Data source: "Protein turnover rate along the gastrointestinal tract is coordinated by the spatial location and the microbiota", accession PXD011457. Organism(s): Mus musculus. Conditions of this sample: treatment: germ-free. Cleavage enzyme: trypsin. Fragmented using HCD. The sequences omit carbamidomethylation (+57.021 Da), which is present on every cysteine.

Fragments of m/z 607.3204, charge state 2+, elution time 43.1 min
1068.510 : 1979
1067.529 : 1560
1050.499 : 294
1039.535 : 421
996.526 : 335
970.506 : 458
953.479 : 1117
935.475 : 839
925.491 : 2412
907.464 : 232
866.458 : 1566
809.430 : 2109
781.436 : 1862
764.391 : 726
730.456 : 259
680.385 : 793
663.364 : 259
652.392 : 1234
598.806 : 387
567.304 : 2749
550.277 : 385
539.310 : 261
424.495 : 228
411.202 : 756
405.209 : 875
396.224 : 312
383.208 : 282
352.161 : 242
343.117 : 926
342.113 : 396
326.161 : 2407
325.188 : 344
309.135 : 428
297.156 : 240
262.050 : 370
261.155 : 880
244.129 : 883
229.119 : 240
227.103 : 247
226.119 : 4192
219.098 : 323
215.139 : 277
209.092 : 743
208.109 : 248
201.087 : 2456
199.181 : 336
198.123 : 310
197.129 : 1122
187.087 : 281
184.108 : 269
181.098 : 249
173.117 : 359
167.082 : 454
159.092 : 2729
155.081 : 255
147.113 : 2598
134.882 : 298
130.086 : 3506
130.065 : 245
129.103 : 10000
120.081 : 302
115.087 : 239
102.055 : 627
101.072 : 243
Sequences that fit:
- [Gln->pyro-Glu]-QIWRIEGSNK | 0.99
Elemental formula: C54H84N16O16; Calculated monoisotopic mass: 1212.6251 Da; Error: +0.9 ppm; Explained intensity: 66%; Neutral mass: 1212.626 Da; Order not shown by the fragments: Q1-W3
Peaks accounted for: {"101.07": "immonium Q", "102.06": "immonium E", "129.10": "y1-H2O", "130.09": "y1-NH3", "147.11": "y1", "159.09": "immonium W", "197.13": "a2", "244.13": "y2-NH3", "261.16": "y2", "383.21": "a3", "405.21": "y4", "411.20": "b3", "539.31": "a4", "550.28": "b4-NH3", "567.30": "b4", "598.81": "prec-NH3^2+", "652.39": "a5", "663.36": "b5-NH3", "680.39": "b5", "781.44": "a6", "809.43": "b6", "866.46": "b7", "925.49": "a8", "935.48": "b8-H2O", "953.48": "b8", "1039.54": "a9", "1050.50": "b9-NH3", "1067.53": "b9"}